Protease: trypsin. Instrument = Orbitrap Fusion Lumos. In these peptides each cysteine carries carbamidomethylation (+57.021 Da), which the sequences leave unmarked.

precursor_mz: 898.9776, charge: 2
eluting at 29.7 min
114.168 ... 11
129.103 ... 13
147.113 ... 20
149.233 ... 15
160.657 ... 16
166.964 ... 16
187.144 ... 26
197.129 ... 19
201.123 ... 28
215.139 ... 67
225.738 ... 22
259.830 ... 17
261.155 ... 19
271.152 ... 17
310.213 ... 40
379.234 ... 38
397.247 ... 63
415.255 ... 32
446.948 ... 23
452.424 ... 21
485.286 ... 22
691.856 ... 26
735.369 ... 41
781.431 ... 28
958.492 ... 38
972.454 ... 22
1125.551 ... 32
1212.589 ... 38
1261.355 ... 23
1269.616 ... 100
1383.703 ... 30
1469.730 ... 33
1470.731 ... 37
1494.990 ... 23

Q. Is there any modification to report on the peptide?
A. No modifications to list.

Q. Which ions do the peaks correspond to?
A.
y(1)	147.113
y(6)	781.431
y(10)	1212.589
y(11)	1269.616
y(12)++	691.856
y(13)	1469.730
y(13)++	735.369
b(2)	215.139
b(4)	415.255
y(1)-H2O	129.103
b(2)-H2O	197.129
b(3)-H2O	310.213
b(4)-H2O	397.247
a(2)	187.144
int IS	201.123
y(13) iso1	1470.731

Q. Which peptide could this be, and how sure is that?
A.
- ITISLGSNTEQQQHIK	0.99